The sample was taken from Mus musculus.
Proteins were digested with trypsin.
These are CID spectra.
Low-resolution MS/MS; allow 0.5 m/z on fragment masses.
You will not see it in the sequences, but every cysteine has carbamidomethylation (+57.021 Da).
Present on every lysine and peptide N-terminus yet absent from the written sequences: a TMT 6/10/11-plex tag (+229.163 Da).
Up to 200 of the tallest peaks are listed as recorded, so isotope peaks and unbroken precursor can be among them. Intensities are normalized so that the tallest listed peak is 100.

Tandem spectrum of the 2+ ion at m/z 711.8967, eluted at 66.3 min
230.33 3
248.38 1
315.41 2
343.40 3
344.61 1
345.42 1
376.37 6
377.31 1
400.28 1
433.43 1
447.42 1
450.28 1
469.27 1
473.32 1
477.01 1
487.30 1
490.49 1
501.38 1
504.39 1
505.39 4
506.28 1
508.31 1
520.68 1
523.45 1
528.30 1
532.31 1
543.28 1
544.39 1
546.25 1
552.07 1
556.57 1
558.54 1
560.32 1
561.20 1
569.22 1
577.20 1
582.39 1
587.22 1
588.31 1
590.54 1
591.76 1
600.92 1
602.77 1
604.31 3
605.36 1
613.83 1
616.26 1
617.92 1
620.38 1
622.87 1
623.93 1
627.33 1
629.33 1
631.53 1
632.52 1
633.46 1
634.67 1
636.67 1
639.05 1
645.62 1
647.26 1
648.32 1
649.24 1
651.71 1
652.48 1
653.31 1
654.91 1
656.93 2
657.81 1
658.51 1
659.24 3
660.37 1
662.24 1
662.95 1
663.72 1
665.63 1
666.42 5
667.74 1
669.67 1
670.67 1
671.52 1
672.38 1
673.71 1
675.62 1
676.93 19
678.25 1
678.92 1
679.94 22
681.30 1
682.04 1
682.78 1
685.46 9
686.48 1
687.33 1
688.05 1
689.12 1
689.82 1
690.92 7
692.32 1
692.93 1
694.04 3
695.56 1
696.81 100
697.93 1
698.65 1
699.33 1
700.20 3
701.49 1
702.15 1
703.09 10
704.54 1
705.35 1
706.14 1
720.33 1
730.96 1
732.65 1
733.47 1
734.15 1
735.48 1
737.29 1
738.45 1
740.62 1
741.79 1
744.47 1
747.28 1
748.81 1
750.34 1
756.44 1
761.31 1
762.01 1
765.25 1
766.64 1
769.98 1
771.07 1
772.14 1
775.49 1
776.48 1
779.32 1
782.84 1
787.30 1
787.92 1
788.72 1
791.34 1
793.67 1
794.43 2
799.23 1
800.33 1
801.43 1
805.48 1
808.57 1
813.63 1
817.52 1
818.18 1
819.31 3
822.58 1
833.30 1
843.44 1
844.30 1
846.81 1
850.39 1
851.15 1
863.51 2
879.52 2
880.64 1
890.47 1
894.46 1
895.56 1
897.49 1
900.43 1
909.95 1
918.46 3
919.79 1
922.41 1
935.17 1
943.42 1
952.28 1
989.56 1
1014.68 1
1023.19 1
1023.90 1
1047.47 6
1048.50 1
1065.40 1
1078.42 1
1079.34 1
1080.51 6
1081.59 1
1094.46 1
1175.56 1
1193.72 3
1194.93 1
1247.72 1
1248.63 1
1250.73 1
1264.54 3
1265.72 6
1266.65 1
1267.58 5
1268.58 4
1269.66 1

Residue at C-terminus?
Lysine, written K.

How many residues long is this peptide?
Its length is 8 residues.

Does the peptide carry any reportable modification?
Nope.

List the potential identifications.
LGCCVVEK
Conf.: secure, 99%

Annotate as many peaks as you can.
p-H2O++ at 703.09; y4-H2O at 685.46; y7 at 1080.51; y1 at 376.37; b7 at 1047.47; y2 at 505.39; b6 at 918.46; y3 at 604.31; b5 at 819.31; y5 at 863.51; y7 isotope at 1081.59; b7 isotope at 1048.50; y3 isotope at 605.36; y2 isotope at 506.28; y4-H2O isotope at 686.48; y1 isotope at 377.31

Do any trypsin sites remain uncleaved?
It has none.

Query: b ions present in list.
b5, b6 and b7.

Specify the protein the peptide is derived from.
CDC42 small effector protein 1 (Cdc42se1, Q8BHL7), residues 8 to 15.